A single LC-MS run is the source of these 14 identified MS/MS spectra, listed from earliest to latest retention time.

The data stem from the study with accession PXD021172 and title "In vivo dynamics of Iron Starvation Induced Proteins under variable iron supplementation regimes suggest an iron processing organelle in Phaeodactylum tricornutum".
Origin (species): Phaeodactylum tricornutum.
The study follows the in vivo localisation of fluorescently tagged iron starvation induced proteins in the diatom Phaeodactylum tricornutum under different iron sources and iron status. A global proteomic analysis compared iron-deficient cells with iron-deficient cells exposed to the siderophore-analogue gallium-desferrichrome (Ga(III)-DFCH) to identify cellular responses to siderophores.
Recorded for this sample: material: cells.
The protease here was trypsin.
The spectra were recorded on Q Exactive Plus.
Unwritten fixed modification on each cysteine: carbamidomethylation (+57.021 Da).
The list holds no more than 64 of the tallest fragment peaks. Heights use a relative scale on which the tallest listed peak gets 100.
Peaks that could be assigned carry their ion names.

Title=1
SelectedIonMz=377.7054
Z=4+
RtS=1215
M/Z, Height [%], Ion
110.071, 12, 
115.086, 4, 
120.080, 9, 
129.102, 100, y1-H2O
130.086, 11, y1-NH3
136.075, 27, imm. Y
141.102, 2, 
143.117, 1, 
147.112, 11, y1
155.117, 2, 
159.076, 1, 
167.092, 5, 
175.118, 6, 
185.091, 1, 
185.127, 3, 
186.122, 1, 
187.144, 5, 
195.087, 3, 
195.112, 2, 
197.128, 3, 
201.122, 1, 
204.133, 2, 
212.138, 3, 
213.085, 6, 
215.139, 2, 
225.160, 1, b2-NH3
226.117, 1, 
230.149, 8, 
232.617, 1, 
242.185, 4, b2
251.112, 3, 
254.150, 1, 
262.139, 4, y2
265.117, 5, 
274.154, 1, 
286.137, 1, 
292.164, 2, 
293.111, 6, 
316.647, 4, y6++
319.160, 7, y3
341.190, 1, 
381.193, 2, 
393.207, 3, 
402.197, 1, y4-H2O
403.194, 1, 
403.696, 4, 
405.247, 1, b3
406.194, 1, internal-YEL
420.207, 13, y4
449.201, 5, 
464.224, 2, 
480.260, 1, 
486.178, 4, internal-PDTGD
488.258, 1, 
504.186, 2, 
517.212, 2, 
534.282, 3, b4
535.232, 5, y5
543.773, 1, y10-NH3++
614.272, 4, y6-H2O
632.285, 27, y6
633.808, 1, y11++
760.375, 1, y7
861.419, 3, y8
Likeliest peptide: LKYELTKPDTGDK
Conf.: 99%
Mods: none

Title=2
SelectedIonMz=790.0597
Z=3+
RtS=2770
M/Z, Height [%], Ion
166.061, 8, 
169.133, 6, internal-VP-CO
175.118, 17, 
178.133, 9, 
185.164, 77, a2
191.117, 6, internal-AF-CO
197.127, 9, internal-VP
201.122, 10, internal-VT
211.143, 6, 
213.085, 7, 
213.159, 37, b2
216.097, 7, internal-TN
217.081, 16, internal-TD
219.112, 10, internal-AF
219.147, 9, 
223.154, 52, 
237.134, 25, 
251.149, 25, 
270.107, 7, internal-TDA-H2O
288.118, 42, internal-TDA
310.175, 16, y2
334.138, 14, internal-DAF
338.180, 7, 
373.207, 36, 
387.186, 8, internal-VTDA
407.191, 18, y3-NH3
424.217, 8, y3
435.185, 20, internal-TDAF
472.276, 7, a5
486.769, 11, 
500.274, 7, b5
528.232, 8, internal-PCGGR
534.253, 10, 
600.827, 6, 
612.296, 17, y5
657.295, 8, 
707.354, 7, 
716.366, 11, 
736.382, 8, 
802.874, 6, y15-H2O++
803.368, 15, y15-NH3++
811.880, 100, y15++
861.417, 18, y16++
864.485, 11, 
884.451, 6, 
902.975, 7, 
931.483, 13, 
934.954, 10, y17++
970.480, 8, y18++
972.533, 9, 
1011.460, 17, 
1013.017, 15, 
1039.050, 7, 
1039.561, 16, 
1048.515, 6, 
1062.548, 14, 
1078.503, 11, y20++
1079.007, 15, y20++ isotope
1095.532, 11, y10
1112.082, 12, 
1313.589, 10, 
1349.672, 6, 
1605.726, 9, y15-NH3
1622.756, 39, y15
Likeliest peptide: LVTDAFVPCGGRPGTIDSTNYK
Conf.: 90%
Mods: only the fixed ones

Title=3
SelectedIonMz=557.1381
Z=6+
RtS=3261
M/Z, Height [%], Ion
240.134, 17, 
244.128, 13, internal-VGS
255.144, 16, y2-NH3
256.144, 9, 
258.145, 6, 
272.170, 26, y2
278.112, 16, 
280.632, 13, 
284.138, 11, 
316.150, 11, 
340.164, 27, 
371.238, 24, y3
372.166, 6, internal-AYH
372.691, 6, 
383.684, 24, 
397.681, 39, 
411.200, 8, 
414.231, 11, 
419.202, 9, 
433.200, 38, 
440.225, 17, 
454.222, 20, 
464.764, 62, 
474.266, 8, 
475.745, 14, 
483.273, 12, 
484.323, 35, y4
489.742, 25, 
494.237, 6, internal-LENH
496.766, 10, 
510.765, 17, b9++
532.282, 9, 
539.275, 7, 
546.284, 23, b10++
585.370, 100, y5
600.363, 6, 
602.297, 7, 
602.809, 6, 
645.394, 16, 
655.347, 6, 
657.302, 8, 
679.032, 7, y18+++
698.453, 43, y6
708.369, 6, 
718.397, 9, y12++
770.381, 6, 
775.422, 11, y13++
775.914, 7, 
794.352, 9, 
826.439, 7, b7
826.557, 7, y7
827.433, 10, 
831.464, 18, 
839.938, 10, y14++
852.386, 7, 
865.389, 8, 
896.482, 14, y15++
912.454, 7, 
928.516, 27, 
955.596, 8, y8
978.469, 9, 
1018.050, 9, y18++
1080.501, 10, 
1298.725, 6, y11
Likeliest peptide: LIAYHEVGHAIVGSVLENHDEVEKITLVPR
Conf.: 99%
Mods: none

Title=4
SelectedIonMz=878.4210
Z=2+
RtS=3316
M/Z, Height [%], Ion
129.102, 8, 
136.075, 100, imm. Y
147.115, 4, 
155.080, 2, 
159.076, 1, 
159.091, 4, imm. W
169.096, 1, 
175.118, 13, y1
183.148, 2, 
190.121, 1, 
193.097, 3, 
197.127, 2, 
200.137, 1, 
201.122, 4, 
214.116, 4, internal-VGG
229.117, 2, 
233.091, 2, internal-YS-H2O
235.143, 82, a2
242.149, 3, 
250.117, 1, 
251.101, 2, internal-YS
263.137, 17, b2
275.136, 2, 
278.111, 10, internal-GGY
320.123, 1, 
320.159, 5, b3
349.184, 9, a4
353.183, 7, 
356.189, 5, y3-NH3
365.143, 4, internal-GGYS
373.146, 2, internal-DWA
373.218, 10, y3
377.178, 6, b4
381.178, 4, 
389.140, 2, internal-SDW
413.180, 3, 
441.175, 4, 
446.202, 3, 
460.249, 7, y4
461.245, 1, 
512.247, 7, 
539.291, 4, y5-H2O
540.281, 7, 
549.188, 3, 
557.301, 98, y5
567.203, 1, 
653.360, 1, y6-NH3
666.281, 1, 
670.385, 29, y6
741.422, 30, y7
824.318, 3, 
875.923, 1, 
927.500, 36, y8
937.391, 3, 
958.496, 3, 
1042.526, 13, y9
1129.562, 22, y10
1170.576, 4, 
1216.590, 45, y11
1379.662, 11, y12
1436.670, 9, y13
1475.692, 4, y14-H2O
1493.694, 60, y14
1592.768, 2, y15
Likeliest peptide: YVGGYSSDWALPSPTR
Conf.: 99%
Mods: none

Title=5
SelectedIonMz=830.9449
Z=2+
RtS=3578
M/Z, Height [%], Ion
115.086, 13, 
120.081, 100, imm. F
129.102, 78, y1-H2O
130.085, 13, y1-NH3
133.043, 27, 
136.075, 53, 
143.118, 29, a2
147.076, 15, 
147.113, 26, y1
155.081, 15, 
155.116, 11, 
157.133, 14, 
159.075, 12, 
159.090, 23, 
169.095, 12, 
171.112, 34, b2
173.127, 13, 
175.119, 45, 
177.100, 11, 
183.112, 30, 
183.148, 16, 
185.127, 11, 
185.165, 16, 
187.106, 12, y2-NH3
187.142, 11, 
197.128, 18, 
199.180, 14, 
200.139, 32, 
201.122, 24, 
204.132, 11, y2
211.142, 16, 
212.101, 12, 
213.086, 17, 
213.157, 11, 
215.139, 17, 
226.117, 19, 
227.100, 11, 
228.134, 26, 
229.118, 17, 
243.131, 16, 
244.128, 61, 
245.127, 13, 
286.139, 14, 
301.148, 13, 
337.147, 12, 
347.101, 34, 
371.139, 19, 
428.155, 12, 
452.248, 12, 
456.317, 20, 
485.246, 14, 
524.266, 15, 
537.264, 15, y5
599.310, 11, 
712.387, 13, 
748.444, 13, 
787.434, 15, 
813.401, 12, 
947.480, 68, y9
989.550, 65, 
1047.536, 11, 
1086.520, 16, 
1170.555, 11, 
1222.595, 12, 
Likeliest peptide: VAIETTVPALEGEFGK
Conf.: 90%
Mods: none

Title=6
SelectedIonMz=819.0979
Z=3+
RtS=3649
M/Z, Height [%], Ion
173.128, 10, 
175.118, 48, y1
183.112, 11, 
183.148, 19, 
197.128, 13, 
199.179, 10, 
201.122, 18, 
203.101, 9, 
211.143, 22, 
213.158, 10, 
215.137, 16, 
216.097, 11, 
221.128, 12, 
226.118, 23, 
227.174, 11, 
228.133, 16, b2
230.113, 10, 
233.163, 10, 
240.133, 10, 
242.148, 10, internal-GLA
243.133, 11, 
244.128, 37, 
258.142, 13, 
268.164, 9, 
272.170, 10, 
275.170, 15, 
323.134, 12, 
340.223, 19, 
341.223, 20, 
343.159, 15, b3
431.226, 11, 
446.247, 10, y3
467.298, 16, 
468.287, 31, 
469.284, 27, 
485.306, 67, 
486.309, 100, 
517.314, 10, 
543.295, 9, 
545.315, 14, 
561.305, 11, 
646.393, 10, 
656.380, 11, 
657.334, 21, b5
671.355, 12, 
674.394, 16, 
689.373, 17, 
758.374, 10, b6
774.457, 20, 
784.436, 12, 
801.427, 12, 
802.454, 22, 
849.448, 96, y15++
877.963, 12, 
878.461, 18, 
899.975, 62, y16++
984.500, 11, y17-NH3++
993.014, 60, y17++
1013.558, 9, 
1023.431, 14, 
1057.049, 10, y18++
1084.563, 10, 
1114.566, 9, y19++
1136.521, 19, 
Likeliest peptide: LNDKWTPIILCGGLAEIDRDR
Conf.: 90%
Mods: only the fixed ones

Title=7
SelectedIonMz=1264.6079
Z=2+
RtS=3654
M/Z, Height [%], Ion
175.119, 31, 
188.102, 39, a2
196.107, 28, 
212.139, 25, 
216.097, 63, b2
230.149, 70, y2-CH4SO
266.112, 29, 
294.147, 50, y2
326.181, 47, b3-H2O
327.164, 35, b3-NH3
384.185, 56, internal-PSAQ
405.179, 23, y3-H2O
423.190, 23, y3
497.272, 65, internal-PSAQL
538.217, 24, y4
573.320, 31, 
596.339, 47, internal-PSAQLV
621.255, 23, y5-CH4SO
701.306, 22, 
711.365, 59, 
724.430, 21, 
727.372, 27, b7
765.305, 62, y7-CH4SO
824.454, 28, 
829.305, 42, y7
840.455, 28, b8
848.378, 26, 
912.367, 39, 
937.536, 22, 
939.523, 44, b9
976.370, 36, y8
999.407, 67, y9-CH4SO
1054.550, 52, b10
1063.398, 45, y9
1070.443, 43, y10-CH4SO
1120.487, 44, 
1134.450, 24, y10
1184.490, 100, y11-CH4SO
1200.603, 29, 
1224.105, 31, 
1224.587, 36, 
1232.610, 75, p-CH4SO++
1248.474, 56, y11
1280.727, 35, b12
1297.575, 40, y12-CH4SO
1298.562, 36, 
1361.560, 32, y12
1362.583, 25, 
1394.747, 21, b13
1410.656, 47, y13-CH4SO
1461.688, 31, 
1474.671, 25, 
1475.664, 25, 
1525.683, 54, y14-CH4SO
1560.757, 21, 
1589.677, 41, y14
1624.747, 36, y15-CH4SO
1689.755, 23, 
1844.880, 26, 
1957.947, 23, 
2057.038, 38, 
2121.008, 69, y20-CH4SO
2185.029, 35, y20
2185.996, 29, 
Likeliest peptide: NTKPSAQLVDLINASFGSM[+15.9949]DEM[+15.9949]K
Conf.: 99%
Mods: oxidation on M19 and oxidation on M22

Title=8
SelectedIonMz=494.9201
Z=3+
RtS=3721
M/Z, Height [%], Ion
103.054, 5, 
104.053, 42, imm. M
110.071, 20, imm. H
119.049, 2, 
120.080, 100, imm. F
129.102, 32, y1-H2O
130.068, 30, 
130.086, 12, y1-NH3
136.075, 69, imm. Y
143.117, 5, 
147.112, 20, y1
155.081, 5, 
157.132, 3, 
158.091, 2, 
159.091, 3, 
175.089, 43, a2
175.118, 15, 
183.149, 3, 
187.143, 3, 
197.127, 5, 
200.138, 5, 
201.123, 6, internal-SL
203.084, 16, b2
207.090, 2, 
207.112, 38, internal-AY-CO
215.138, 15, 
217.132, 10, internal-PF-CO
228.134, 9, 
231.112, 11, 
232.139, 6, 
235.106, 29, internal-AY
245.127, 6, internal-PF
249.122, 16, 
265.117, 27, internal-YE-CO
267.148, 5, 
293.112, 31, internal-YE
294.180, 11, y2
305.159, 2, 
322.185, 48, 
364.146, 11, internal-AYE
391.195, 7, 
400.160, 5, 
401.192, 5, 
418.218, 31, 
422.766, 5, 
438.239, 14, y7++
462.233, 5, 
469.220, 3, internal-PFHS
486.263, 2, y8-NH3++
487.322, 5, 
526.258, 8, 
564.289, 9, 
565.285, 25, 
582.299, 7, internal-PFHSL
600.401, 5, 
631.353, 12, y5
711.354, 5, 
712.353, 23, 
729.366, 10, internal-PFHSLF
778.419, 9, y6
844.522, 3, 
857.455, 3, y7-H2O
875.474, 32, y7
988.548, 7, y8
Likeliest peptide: MAYELPFHSLFK
Conf.: 99%
Mods: none

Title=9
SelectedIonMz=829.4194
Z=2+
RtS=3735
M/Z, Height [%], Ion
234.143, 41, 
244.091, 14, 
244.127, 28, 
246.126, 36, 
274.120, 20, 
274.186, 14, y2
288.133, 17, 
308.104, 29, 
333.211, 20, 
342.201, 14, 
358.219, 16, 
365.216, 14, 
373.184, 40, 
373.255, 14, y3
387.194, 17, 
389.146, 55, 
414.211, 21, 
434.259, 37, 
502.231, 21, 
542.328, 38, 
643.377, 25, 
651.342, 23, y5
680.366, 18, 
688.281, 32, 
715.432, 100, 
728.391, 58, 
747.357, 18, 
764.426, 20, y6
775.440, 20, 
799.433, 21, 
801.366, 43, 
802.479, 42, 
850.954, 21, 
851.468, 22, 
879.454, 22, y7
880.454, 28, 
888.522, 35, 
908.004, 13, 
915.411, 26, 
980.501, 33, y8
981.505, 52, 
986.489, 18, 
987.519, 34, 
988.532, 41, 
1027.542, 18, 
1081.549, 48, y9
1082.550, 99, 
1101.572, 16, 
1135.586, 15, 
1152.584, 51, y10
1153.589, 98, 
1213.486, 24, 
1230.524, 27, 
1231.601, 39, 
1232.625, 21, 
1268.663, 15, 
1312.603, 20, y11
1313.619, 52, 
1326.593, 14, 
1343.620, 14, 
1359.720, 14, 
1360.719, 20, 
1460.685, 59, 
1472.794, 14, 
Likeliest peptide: VVFCATTDIYDVVR
Conf.: 90%
Mods: only the fixed ones

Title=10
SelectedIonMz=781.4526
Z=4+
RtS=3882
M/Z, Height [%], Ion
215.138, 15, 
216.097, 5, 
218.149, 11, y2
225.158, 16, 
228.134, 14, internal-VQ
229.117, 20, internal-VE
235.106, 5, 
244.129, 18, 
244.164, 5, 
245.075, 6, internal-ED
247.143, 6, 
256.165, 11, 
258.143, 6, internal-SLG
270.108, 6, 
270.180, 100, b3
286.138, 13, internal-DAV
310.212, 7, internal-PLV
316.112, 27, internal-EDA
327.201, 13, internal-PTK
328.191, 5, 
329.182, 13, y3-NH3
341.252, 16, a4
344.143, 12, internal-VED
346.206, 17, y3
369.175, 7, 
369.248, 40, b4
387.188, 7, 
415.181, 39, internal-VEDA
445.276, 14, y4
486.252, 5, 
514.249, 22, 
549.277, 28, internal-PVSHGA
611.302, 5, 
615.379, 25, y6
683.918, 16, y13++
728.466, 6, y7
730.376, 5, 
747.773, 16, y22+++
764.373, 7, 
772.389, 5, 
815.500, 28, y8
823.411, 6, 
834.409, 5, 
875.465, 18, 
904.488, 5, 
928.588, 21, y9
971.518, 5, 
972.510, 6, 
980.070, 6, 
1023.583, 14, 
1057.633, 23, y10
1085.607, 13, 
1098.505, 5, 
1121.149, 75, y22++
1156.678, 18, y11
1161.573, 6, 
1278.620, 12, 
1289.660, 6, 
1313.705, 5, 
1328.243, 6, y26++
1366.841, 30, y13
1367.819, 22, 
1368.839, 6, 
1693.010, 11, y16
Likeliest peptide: GVIVVEDAVPVSHGAPTKPLVEISLGLVQAK
Conf.: 99%
Mods: none

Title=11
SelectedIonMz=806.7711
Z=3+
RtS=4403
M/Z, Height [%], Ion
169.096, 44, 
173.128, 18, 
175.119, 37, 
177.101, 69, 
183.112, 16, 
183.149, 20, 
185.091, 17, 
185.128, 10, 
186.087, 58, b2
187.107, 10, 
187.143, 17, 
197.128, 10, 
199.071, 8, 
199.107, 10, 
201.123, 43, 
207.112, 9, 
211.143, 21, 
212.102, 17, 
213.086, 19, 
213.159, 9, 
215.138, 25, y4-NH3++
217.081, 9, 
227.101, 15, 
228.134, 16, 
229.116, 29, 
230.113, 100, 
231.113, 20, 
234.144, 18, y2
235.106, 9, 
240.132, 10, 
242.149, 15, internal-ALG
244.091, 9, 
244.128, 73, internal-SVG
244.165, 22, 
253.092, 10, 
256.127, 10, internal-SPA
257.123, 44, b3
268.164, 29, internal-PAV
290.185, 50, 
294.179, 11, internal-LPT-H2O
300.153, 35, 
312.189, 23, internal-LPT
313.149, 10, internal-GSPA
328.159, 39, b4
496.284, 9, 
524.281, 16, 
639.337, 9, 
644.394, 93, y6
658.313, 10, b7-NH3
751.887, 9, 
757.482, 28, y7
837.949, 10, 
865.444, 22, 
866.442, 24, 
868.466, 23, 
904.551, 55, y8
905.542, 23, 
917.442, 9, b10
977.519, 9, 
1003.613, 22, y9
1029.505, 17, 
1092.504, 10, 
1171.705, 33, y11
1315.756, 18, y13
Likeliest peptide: NAAAYALGNASVGSPAVFLPTIVSK
Conf.: 90%
Mods: none

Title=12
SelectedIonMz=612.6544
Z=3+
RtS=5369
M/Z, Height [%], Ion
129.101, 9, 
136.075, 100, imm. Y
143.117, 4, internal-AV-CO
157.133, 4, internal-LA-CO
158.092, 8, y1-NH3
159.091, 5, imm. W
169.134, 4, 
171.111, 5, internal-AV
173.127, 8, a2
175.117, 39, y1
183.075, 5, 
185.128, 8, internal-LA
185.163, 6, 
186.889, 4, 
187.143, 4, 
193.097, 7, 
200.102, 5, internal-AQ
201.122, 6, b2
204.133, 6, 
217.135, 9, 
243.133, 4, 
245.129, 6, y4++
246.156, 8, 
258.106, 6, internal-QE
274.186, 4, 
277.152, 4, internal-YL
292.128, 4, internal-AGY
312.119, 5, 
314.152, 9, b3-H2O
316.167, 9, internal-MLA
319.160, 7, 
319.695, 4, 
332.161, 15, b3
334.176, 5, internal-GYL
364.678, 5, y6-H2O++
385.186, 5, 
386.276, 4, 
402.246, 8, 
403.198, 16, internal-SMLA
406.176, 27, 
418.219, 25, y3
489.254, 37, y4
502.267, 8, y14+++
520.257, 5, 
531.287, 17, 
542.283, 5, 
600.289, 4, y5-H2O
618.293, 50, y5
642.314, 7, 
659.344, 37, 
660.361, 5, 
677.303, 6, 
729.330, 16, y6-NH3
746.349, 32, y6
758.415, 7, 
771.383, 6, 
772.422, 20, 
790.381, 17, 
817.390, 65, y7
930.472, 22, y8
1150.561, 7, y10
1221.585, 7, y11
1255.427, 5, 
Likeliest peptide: ISMLAVAGYLAQEAGWR
Conf.: 98%
Mods: none

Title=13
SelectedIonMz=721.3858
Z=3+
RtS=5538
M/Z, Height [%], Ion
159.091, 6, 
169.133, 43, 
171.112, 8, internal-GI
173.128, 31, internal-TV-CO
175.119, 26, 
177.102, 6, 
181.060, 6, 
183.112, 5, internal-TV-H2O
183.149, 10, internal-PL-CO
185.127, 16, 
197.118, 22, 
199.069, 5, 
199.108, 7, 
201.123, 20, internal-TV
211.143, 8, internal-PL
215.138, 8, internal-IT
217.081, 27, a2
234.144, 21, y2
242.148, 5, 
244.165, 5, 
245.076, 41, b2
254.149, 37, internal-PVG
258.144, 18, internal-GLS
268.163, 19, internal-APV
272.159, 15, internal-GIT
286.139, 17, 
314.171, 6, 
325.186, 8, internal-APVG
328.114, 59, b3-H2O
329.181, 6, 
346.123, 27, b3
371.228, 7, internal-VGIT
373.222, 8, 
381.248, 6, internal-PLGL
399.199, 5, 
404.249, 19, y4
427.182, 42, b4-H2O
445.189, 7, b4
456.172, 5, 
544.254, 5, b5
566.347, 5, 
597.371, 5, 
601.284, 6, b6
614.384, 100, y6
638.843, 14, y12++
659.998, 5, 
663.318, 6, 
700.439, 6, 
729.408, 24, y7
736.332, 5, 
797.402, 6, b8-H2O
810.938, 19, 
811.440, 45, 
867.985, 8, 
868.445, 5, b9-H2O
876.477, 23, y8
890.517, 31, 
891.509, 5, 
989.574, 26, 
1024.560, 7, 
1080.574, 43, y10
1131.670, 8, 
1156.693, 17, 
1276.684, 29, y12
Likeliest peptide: DETVVGITAPVGFFDPLGLSK
Conf.: 99%
Mods: none

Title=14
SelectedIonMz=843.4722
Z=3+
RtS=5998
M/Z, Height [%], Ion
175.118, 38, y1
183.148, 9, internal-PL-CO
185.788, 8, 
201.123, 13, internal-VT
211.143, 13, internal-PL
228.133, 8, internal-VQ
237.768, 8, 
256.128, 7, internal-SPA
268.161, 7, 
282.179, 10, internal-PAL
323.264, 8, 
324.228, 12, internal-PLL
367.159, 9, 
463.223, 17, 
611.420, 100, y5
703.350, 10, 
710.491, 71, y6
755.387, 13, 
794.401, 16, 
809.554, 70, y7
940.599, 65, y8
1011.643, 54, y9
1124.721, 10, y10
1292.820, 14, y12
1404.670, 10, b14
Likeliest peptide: MAGVTFVQSVESPALAMVVPLLLR
Conf.: 90%
Mods: none